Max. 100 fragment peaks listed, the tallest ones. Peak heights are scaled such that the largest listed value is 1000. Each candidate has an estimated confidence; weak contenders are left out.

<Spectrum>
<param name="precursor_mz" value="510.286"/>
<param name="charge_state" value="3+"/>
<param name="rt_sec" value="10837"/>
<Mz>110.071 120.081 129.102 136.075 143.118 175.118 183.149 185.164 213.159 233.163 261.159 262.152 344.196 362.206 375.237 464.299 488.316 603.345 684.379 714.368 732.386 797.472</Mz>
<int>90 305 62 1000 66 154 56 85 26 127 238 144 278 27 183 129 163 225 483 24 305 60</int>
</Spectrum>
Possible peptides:
* RPPLYGIEDLISR, secure, 99%
Formula: C69H113N19O20; Bonds covered: 8 of 12; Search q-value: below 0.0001; Protein's organism: Pseudomonas putida; Precursor neutral mass: 1527.836 Da; Residues the ladder does not order: R1-L4, Y5-G6
Assignments:
y1	175.118
y2	262.152
y3	375.237
y4	488.316
y5	603.345
y6	732.386
b4	464.299
b6	684.379
b7	797.472
y6-H2O	714.368
Imm-Y	136.075

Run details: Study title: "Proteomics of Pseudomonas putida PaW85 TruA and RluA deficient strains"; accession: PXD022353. Taxon: Pseudomonas putida KT2440. Recorded for this sample: strain: PaW85 (KT2440 isogenic); material: whole cells; genotype: rluA deletion; medium: M9 glucose + casamino acids; time: mid-log phase. Digested with trypsin. Instrument: LTQ Orbitrap XL.